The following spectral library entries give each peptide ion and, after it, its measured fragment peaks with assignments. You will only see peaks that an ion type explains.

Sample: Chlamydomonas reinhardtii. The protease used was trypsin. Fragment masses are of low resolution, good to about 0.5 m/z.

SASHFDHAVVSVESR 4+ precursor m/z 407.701
(245.78; 98) y4++
(262.16; 201) y2
(373.21; 96) y3-H2O
(391.20; 717) y3
(392.23; 142) y3 13C
(456.51; 115) b13+++
(476.87; 119) b9++
(526.46; 230) b10++
(560.96; 958) b11-H2O++
(570.00; 1000) b11++
(577.33; 25) y5
(610.48; 268) b12-H2O++
(619.52; 94) b12++
Estimated probability: 0.99

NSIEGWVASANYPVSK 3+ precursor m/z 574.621
(234.12; 107) y2
(429.27; 544) b8++
(430.22; 592) y4
(433.28; 361) y8++
(444.09; 146) b4
(463.88; 213) b9-H2O++
(468.84; 465) y9++
(472.95; 216) b9++
(499.40; 1000) b10-H2O++
(509.46; 228) y10-H2O++
(518.39; 367) y10++
(556.16; 751) b11-H2O++
(640.10; 281) y12++
(646.89; 576) b12++
(669.25; 144) b6-H2O
(687.26; 331) b6
(695.58; 351) b13++ or y13-H2O++
(704.49; 502) y13++
(707.36; 854) y6
(708.35; 263) y6 13C
(752.00; 432) y14-H2O++
(760.75; 236) y14++
(769.35; 118) b7-NH3
(778.39; 236) y7
(786.34; 438) b7
(787.35; 172) b7 13C
(840.35; 113) b8-NH3
(857.41; 164) b8
(865.42; 403) y8
(866.43; 182) y8 13C
(926.36; 128) b9-H2O
(936.48; 197) y9
Estimated probability: 0.99

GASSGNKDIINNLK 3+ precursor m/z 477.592
(359.24; 133) b8++
(435.17; 712) y12+++
(456.15; 86) b6-H2O
(488.33; 518) y4
(489.29; 159) y4 13C
(536.34; 212) y9++
(565.04; 564) y10++
(601.38; 897) y5
(608.73; 405) y11++
(643.07; 126) b13++ or y12-H2O++
(651.82; 1000) y12++
(699.28; 88) b8-H2O
(714.53; 181) y6
(717.38; 181) b8
Estimated probability: 0.99